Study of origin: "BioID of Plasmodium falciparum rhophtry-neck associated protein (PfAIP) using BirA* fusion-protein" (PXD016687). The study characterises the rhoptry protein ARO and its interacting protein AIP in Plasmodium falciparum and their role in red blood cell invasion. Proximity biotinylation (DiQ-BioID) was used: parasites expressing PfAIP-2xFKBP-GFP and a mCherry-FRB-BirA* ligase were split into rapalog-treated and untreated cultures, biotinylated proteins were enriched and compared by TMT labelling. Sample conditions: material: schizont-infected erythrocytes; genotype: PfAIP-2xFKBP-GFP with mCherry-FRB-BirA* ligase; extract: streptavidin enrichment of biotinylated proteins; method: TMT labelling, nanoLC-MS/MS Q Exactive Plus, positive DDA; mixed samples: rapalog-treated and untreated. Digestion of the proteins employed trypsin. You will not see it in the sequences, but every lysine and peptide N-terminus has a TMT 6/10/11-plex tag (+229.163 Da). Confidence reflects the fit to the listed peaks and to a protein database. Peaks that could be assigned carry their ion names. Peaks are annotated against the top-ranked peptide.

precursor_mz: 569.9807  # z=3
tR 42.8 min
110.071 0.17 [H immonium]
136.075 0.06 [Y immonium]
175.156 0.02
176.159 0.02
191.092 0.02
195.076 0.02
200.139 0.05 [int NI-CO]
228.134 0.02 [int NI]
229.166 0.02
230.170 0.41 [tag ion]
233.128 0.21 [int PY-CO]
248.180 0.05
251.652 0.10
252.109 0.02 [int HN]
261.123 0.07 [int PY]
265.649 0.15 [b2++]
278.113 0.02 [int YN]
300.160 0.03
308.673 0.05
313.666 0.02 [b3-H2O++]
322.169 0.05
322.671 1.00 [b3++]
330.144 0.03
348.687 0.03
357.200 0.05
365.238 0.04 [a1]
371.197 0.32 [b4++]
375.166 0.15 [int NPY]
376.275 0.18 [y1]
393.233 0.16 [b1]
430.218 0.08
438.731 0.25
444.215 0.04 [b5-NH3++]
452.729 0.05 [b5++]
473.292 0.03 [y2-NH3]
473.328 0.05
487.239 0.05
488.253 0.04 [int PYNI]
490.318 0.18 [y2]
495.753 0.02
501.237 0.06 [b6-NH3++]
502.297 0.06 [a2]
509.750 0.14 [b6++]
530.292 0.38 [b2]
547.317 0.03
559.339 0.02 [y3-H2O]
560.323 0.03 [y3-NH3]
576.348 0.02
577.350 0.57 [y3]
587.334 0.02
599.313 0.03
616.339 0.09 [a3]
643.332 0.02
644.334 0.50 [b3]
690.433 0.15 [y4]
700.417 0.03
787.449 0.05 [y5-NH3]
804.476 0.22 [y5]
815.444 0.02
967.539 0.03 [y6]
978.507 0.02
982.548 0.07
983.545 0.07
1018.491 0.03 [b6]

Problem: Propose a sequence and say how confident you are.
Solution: YHNPYNISNK
Confidence: 99%
Could also be: nothing close

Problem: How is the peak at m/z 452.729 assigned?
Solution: The ion b5++ accounts for m/z 452.729: the first 5 residues (YHNPY), charge 2+.

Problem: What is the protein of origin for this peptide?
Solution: Cytoadherence linked asexual protein (clag9, O77090), residues 789 to 798 (other genes whose proteins hold it: 2).

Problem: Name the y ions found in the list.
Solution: y1, y2, y3, y4, y5 and y6.

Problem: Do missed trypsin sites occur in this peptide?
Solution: None present.